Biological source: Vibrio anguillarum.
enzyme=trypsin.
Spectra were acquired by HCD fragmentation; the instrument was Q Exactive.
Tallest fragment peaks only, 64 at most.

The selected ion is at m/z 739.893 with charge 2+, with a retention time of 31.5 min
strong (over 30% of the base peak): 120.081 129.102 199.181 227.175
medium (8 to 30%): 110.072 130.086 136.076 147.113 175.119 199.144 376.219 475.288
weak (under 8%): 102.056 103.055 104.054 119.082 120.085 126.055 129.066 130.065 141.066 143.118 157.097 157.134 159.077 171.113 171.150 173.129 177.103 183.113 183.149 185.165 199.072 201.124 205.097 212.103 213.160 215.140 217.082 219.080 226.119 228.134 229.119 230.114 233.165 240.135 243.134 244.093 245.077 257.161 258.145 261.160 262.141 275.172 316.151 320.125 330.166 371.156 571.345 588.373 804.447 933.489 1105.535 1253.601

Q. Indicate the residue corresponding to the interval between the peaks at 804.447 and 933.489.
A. The separation is 129.042, consistent with glutamate (E) at residue mass 129.043.

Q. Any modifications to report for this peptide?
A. The answer is no.

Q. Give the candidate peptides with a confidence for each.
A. LLFGDESEIVTQK [99%]

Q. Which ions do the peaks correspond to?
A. 102.056 [E immonium], 120.081 [F immonium], 129.102 [y1-18], 130.086 [y1-17], 147.113 [y1], 173.129 [VT-28 internal], 177.103 [FG-28 internal], 183.113 [VT-18 internal], 185.165 [IV-28 internal], 199.072 [ES-18 internal], 199.181 [a2], 201.124 [VT internal], 205.097 [FG internal], 212.103 [TQ-18 internal], 213.160 [IV internal], 215.140 [EI-28 internal], 217.082 [ES internal], 227.175 [b2], 230.114 [TQ internal], 233.165 [LF-28 internal], 243.134 [EI internal], 245.077 [DE internal], 257.161 [y2-18], 258.145 [y2-17], 261.160 [LF internal], 275.172 [y2], 320.125 [FGD internal], 330.166 [SEI internal], 376.219 [y3], 475.288 [y4], 571.345 [y5-17], 588.373 [y5], 804.447 [y7], 933.489 [y8], 1105.535 [y10]

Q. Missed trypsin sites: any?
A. Missed cleavages: none.

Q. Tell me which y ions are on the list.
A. y1, y2, y3, y4, y5, y7, y8 and y10.